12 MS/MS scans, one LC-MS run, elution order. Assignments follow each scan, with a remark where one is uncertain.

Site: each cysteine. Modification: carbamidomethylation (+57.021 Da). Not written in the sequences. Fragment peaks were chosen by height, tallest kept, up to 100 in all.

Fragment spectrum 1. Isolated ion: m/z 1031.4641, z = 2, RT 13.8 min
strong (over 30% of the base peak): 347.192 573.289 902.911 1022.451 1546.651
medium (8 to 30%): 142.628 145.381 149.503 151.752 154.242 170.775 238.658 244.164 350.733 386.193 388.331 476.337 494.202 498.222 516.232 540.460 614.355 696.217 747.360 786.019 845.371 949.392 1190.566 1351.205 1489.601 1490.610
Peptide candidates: {"EEKEEAEEKEEEPEAEK": "60%"}
Peak annotations: 347.192 y3, 498.222 b4-H2O, 516.232 b4, 573.289 y5, 949.392 b16-H2O++, 1022.451 prec-H2O++, 1489.601 b12, 1490.610 b12 isotope, 1546.651 y13

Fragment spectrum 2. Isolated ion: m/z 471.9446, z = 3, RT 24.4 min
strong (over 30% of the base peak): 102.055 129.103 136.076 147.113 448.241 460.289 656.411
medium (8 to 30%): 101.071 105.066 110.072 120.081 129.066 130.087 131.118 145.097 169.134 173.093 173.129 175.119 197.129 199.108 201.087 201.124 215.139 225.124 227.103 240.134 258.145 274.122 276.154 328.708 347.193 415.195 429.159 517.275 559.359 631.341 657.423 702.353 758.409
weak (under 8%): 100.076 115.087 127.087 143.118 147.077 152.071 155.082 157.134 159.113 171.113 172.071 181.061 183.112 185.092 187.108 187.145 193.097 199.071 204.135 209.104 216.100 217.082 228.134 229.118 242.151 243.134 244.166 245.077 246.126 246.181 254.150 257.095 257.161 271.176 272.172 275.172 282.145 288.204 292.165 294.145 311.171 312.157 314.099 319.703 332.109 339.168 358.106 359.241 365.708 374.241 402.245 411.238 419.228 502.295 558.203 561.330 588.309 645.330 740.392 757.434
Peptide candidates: {"KKAEEATPVTALR": "99%"}
Molecular formula: C61H108N18O20
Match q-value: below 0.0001
Residues the ladder does not order: A3-T7
Peak annotations: 102.055 imm(E), 129.103 b2++, 175.119 y1, 271.176 y2-NH3, 288.204 y2, 319.703 y6-H2O++, 328.708 y6++, 359.241 y3, 419.228 b8-H2O++, 460.289 y4, 559.359 y5, 656.411 y6, 740.392 b7-H2O, 758.409 b7

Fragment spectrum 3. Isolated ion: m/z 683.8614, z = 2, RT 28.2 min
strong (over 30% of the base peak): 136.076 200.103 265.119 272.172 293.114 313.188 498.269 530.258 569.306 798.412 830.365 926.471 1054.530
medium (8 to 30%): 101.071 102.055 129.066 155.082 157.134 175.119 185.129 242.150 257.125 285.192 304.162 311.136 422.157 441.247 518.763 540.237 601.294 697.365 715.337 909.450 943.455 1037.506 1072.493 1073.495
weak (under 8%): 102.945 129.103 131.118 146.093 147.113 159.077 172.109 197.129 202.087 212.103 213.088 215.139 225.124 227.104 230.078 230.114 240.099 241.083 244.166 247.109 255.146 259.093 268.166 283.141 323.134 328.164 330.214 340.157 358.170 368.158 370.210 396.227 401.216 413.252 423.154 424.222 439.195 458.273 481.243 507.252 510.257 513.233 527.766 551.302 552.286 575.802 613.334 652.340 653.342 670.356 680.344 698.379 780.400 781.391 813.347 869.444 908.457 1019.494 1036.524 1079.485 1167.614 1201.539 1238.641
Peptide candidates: {"GAALQQTQAPEPR": "99%"}
Molecular formula: C57H95N19O20
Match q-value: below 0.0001
Residues the ladder does not order: G1-A2
Peak annotations: 101.071 a2, 102.055 imm(E), 129.066 b2, 157.134 AL-CO internal, 172.109 a3, 175.119 y1, 185.129 AL internal, 200.103 b3, 212.103 QT-H2O internal, 227.104 PE internal, 230.114 QT internal, 242.150 LQ internal, 255.146 y2-NH3, 257.125 QQ internal, 272.172 y2, 285.192 a4, 313.188 b4, 358.170 QQT internal, 370.210 LQQ internal, 401.216 y3, 413.252 a5, 424.222 b5-NH3, 441.247 b5, 481.243 y4-NH3, 498.269 y4, 518.763 y9-H2O++, 527.766 y9++, 569.306 b6, 575.802 y10-NH3++, 652.340 b7-H2O, 670.356 b7, 680.344 y6-NH3, 697.365 y6, 780.400 b8-H2O, 781.391 b8-NH3, 798.412 b8, 869.444 b9, 908.457 y8-H2O, 909.450 y8-NH3, 926.471 y8, 1036.524 y9-H2O, 1037.506 y9-NH3, 1054.530 y9, 1167.614 y10, 1238.641 y11

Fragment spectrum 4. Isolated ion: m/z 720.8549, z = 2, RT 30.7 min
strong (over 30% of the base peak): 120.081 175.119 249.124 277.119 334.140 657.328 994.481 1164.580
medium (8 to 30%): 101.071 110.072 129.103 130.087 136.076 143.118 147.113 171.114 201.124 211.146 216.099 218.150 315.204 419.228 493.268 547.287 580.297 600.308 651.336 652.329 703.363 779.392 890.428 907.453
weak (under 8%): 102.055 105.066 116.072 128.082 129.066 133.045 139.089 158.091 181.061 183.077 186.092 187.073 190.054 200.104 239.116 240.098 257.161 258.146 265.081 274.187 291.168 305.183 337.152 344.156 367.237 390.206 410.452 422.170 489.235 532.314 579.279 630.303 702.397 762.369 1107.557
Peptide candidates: {"FEGLSQQASTSSAK": "99%"}
Molecular formula: C60H97N17O24
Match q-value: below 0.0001
Residues the ladder does not order: F1-E2, T10-S11
Peak annotations: 101.071 imm(Q), 102.055 imm(E), 120.081 imm(F), 129.103 y1-H2O, 130.087 y1-NH3, 143.118 GL-CO internal, 147.113 y1, 171.114 GL internal, 187.073 EG internal, 200.104 QA internal, 201.124 y2-NH3, 216.099 SQ internal, 218.150 y2, 249.124 a2, 258.146 GLS internal, 277.119 b2, 305.183 y3, 334.140 b3, 344.156 SQQ internal, 390.206 y8++, 489.235 y10-NH3++, 493.268 y5, 580.297 y6, 651.336 y7, 762.369 y8-NH3, 779.392 y8, 890.428 y9-NH3, 907.453 y9, 994.481 y10, 1107.557 y11, 1164.580 y12

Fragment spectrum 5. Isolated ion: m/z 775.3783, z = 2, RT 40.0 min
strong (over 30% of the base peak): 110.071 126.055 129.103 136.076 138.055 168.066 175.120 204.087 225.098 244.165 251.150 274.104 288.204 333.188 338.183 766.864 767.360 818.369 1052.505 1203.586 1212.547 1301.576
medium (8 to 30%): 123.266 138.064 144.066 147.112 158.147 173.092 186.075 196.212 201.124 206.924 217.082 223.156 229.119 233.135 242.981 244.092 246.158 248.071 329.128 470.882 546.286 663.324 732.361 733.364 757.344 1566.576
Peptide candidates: {"SHIAHWWSPDGTR": "98%"}
Molecular formula: C70H96N22O19
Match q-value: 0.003
Residues the ladder does not order: S1-H2, A4-H5, W7-D10, G11-T12
Peak annotations: 110.071 imm(H), 175.120 y1, 225.098 b2, 274.104 DGT internal, 333.188 y3, 338.183 b3, 546.286 b5, 663.324 y11++, 732.361 b6, 766.864 prec-NH3++, 767.360 prec-NH3++ isotope, 818.369 y7, 1212.547 y10

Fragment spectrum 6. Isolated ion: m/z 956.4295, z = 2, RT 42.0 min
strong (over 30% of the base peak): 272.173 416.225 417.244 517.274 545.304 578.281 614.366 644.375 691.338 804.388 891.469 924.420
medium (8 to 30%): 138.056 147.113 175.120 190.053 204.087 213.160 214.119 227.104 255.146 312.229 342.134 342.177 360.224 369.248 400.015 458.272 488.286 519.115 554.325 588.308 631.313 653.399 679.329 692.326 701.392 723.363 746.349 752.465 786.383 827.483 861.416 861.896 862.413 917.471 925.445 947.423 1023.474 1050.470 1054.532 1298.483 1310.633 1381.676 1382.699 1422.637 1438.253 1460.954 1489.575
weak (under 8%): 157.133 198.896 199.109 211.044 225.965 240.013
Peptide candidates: {"(+42.01)-M(+15.99)DPEPTEHSTDGVSVPR": "99%"}
Molecular formula: C78H122N22O32S
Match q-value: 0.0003
Residues the ladder does not order: P3-E4, P5-E7, S9-D11, G12-V13, S14-V15
Peak annotations: 175.120 y1, 190.053 b1, 255.146 y2-NH3, 272.173 y2, 458.272 y4, 614.366 y6, 691.338 y13++, 804.388 y15++, 861.896 y16++, 917.471 y9, 924.420 prec-CH4SO++, 947.423 prec-H2O++, 1054.532 y10, 1298.483 b11, 1381.676 y13

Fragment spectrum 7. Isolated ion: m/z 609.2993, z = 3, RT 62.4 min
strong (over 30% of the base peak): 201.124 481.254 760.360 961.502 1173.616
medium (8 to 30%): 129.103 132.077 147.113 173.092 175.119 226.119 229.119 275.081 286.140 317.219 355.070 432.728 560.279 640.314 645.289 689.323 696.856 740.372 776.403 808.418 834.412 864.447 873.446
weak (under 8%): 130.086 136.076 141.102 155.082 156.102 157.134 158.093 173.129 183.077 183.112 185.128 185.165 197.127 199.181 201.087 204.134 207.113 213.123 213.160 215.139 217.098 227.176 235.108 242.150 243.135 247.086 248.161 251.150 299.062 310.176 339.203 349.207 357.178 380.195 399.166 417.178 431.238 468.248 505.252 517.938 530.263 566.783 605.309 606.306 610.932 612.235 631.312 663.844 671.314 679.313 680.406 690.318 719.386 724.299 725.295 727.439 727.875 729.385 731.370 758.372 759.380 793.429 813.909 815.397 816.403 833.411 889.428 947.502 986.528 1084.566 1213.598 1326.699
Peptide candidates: {"NCPQLEHLDLTGCLR": "90%"}
Molecular formula: C75H124N24O25S2
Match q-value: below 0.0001
Residues the ladder does not order: N1-C2, G12-L14
Peak annotations: 158.093 y1-NH3, 175.119 y1, 247.086 a2, 275.081 b2, 505.252 y4, 517.938 y13+++, 606.306 y5, 663.844 y11++, 719.386 y6, 724.299 b6-H2O, 725.295 b6-NH3, 727.875 y12++, 776.403 y13++, 816.403 y7-H2O, 834.412 y7, 947.502 y8, 1084.566 y9, 1213.598 y10, 1326.699 y11

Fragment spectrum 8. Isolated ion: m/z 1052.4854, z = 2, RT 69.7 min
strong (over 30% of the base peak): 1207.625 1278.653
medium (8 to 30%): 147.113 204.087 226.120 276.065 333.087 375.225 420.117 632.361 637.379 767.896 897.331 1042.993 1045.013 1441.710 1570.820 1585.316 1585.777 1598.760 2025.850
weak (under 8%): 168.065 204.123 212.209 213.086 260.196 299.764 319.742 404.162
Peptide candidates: {"GSVCDGSYAPDYSLSAVDLK": "90%"}
Molecular formula: C90H138N22O34S
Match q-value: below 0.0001
Residues the ladder does not order: G1-C4, G6-S7, P10-L14, S15-V17
Peak annotations: 147.113 y1, 213.086 PD internal, 226.120 b3-H2O, 260.196 y2, 276.065 CD internal, 333.087 CDG internal, 375.225 y3, 404.162 b4, 420.117 CDGS internal, 632.361 y6, 897.331 b9, 1207.625 y11, 1278.653 y12, 1441.710 y13, 1585.777 y15

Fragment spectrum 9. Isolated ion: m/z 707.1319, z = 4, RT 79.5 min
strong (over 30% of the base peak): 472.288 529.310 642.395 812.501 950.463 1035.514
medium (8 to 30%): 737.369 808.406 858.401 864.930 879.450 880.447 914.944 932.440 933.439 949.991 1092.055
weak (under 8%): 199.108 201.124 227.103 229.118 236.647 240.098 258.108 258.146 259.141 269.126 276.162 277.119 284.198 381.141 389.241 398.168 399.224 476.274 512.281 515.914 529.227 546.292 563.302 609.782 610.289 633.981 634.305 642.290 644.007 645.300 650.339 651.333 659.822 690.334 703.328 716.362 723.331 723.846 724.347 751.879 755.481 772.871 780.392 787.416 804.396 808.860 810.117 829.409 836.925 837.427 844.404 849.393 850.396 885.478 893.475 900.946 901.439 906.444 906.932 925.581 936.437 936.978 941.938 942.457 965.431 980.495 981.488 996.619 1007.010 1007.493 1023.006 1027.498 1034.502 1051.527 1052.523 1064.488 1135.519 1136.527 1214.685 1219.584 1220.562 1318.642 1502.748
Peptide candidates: {"GNPEPSVHCARPEGGAVLALGLLGPVTR at M+1": "90%"}
Molecular formula: C122H202N38O37S
Residues the ladder does not order: G1-P3, P5-A16, P25-R28
Peak annotations: 199.108 PE-CO internal, 201.124 VT internal, 227.103 PE internal, 236.647 y4++, 259.141 y2-NH3, 269.126 b3, 284.198 AVL internal, 381.141 b4-NH3, 398.168 b4, 472.288 y4, 512.281 y5-NH3, 529.310 y5, 633.981 b19+++, 642.395 y6, 755.481 y7, 808.860 b16++, 812.501 y8, 849.393 b17-H2O++, 858.401 b17++, 914.944 b18++, 925.581 y9, 941.938 b19-NH3++, 950.463 b19++, 996.619 y10, 1007.010 b20++, 1035.514 b21++, 1092.055 b22++

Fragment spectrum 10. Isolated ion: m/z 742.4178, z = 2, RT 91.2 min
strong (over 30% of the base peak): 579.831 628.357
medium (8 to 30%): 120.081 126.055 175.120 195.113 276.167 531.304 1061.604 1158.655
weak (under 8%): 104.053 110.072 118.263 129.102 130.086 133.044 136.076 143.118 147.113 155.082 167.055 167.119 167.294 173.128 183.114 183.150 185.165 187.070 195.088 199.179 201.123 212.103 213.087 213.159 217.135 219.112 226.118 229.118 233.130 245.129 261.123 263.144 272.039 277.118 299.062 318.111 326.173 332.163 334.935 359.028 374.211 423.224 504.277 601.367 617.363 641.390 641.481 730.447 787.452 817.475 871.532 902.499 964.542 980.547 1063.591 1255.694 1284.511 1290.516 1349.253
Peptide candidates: {"LDPPPFSLIVETR": "99%"}
Molecular formula: C69H110N16O20
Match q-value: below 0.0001
Residues the ladder does not order: L1-D2, V10-E11
Peak annotations: 120.081 imm(F), 167.119 PP-CO internal, 175.120 y1, 185.165 IV-CO internal, 195.113 PP internal, 201.123 a2, 213.087 DP internal, 213.159 IV internal, 217.135 PF-CO internal, 229.118 b2, 245.129 PF internal, 276.167 y2, 326.173 b3, 332.163 PFS internal, 423.224 b4, 504.277 y4, 531.304 y9++, 579.831 y10++, 617.363 y5, 628.357 y11++, 730.447 y6, 817.475 y7, 964.542 y8, 980.547 b9, 1061.604 y9, 1158.655 y10

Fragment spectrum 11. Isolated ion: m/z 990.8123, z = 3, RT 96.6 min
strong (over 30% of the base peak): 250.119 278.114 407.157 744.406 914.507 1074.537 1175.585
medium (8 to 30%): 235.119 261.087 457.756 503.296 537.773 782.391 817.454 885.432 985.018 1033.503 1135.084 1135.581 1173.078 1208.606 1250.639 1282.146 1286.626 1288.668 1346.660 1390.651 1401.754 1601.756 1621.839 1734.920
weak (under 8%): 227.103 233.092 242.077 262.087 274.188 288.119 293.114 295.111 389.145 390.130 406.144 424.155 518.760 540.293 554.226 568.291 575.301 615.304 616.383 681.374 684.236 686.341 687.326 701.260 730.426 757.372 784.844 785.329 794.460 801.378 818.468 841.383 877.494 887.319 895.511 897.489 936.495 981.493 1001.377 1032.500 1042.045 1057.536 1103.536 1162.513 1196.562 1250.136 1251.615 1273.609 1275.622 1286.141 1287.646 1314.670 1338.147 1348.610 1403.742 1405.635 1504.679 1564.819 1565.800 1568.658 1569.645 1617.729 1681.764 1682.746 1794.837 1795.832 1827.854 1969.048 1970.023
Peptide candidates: {"NYEFM(+15.99)WNPHLGYILTCPSNLGTGLR at M+1": "90%"}
Molecular formula: C134H197N35O38S2
Residues the ladder does not order: N1-Y2, G21-R25
Peak annotations: 235.119 PH internal, 250.119 a2, 261.087 b2-NH3, 262.087 TC internal, 278.114 b2, 293.114 YE internal, 295.111 FM(+15.99) internal, 389.145 b3-H2O, 390.130 b3-NH3, 406.144 EFM(+15.99)-H2O internal, 407.157 b3, 424.155 EFM(+15.99) internal, 457.756 y9++, 503.296 y5, 537.773 y10++, 554.226 b4, 568.291 PHLGY internal, 616.383 y6, 681.374 PHLGYI internal, 684.236 b5-NH3, 701.260 b5, 730.426 y7, 784.844 b12++, 817.454 y8, 841.383 b13++, 897.489 y9-NH3, 914.507 y9, 936.495 y17++, 985.018 y18++, 1001.377 b7, 1042.045 y19++, 1074.537 y10, 1135.084 y20++, 1135.581 y20++ isotope, 1175.585 y11, 1208.606 y21++, 1250.136 y22-CH4SO++, 1250.639 y22-CH4SO++ isotope, 1273.609 y22-NH3++, 1282.146 y22++, 1288.668 y12, 1338.147 y23-NH3++, 1346.660 y23++, 1401.754 y13, 1564.819 y14, 1568.658 b12, 1621.839 y15, 1681.764 b13, 1734.920 y16, 1794.837 b14, 1795.832 b14 isotope, 1969.048 y18

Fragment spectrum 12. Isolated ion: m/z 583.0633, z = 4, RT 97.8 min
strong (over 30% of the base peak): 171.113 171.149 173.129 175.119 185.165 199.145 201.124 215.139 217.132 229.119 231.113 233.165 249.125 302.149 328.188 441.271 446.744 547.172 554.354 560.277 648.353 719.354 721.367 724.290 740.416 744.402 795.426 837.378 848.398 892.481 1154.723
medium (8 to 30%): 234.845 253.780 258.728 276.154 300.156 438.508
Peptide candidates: {"VVELLADIVQNSSLEDSQIEK": "90%"}
Molecular formula: C100H169N25O38
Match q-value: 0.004
Residues the ladder does not order: A6-D7, I8-L14, D16-I19, E20-K21
Peak annotations: 171.149 a2, 199.145 b2, 276.154 y2, 300.156 LAD internal, 328.188 b3, 441.271 b4, 554.354 b5, 719.354 y6, 740.416 b7, 848.398 y7

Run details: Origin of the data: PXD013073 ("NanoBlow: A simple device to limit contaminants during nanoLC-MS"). The sample analysed here came from Mus musculus. Whole mouse brain lysed in SDC, reduced/alkylated, trypsin digested, HLB-SPE cleanup; Easy-nLC 1000 with 7 cm C18-AQ column, 12 or 120 min gradients, Q Exactive positive mode, top-15 DDA HCD. Proteolysis: trypsin. Note that the data were acquired on Q Exactive with HCD fragmentation.